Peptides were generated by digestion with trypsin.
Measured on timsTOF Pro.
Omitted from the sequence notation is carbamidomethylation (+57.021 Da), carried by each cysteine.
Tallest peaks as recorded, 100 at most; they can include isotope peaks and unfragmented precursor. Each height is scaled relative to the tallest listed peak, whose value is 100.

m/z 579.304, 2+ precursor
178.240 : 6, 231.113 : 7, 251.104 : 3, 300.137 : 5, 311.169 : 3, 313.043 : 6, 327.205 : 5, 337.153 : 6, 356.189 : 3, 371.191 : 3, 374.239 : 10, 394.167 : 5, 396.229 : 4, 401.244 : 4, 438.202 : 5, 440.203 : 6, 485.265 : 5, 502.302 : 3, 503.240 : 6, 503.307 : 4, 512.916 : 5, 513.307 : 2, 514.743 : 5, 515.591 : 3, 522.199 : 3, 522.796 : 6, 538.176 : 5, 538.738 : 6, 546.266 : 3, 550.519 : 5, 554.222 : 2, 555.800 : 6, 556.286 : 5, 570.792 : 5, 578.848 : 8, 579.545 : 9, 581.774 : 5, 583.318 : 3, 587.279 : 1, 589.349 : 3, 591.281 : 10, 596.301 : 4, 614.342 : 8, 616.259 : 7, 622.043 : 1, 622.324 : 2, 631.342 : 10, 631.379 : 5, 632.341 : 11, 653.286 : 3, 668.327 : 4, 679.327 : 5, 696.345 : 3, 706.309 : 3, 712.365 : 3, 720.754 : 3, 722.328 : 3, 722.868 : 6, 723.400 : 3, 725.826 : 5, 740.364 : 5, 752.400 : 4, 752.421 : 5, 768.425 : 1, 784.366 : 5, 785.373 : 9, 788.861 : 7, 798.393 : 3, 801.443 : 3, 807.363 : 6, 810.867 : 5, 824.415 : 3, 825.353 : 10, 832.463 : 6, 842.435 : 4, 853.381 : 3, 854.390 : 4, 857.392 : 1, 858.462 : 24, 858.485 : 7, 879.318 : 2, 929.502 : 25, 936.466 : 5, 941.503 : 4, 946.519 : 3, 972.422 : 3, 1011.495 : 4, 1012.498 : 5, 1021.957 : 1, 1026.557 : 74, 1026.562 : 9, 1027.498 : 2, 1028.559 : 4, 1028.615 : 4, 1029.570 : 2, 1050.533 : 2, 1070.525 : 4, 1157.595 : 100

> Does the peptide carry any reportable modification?
No reportable modification.

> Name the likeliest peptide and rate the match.
MPAGGIEQNIK
Confidence: secure
Other candidates: none in contention

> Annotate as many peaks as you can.
1157.595 → prec
1026.557 → y10
929.502 → y9
858.462 → y8
374.239 → y3
631.342 → y5
570.792 → prec-NH3 2+
784.366 → b8
1012.498 → b10 isotope
485.265 → y4-NH3
300.137 → b3
1011.495 → b10
371.191 → internal IEQ
502.302 → y4
801.443 → y7

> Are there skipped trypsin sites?
None.

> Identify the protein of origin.
Dipeptidyl-peptidase (SAMN05444388_103407, A0A1M5LBB3), residues 276 to 286 (shared; other genes: 1).